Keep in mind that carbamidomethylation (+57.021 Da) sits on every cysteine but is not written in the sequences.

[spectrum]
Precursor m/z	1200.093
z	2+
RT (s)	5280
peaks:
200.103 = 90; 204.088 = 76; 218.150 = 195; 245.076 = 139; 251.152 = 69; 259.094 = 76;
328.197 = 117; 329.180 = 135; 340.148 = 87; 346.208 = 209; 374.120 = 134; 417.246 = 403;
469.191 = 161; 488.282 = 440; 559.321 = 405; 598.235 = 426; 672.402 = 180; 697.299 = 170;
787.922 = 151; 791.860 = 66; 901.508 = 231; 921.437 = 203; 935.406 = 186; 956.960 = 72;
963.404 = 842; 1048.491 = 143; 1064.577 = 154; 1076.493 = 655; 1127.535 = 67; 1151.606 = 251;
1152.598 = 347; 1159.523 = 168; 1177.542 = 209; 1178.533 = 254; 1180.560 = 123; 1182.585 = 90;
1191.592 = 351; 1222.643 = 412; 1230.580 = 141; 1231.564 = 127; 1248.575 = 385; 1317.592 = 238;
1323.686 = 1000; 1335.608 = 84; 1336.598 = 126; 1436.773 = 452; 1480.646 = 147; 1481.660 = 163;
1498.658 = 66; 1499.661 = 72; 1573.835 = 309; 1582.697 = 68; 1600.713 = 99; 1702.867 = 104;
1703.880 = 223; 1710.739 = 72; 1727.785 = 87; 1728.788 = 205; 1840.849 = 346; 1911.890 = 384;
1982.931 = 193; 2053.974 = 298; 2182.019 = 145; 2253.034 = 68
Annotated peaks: 218.15 y2 | 346.21 y3 | 417.25 y4 | 488.28 y5 | 559.32 y6 | 672.40 y7 | 901.51 y9 | 1064.58 y10 | 1151.61 y11 | 1222.64 y12 | 1323.69 y13 | 1436.77 y14 | 1573.84 y15 | 1702.87 y16 | 340.15 b3 | 469.19 b4 | 598.24 b5 | 697.30 b6 | 963.40 b8 | 1076.49 b9 | 1177.54 b10 | 1248.58 b11 | 1335.61 b12 | 1498.66 b13 | 1727.79 b15 | 1840.85 b16 | 1911.89 b17 | 1982.93 b18 | 2053.97 b19 | 2182.02 b20 | 2253.03 b21 | 328.20 y3-H2O | 329.18 y3-NH3 | 1159.52 b10-H2O | 1230.58 b11-H2O | 1231.56 b11-NH3 | 1317.59 b12-H2O | 1480.65 b13-H2O | 1481.66 b13-NH3 | 1582.70 b14-NH3 | 791.86 b14-NH3++ | 1710.74 b15-NH3 | 935.41 a8 | 1048.49 a9 | 1191.59 precursor-NH3++ | 200.10 internal AQ | 245.08 internal DE | 251.15 internal HL | 259.09 internal EE | 374.12 internal DEE | 1499.66 b13 M+1
Proposed sequence: (pyro)-QLDEEVEHLTASYTQLAAAQAK [99%]
Formula: C104H163N27O38; Monoisotopic mass: 2398.1652 Da; Bonds covered: 18 of 21; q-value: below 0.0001; Source protein: Prefoldin subunit 5 (SMACR_00487, A0A8S9A386); Organism: Sordaria macrospora; Observed mass: 2398.171 Da

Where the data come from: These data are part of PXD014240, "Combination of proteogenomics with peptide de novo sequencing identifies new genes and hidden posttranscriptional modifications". Species of origin: Sordaria macrospora. Recorded for this sample: strain: R19027 (wild type); genotype: wild type; genome: PRJNA391581; material: mycelium; time: 7 days; medium: BMM liquid medium; method: trypsin digestion, pH 8. Digested with trypsin.